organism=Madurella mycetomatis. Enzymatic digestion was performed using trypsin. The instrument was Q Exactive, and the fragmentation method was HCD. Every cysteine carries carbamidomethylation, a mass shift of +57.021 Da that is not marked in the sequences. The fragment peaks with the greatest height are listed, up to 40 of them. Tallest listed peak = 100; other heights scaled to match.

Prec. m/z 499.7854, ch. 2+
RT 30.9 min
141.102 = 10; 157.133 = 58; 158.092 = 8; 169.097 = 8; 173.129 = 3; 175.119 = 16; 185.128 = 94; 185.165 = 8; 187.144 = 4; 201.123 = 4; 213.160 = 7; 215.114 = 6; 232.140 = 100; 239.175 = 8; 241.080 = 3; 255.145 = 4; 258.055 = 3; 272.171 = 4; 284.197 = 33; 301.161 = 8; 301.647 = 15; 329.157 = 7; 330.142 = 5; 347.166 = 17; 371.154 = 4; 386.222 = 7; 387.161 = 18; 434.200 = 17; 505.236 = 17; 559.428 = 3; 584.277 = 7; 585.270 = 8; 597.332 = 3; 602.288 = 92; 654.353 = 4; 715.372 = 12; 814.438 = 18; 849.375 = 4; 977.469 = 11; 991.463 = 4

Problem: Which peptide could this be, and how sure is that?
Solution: ALVIAGSDPR (99%)

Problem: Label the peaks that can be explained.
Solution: y1 +R at 175.119, y2 +P at 272.171, y6 at 602.288, y6^2 at 301.647, y7 +I at 715.372, y8 +V at 814.438, b2 +AL at 185.128, b3 +V at 284.197, y1-NH3 at 158.092, y2-NH3 at 255.145, y6-H2O at 584.277, y6-NH3 at 585.270, a2 at 157.133, internal LV-CO at 185.165, internal LV at 213.160

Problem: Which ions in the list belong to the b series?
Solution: b2 and b3.

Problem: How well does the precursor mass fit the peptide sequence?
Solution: Calc. m/z 499.7851, error +0.6 ppm.

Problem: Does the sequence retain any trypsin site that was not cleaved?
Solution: The peptide contains none.

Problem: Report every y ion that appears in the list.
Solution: y1, y2, y6, y7 and y8.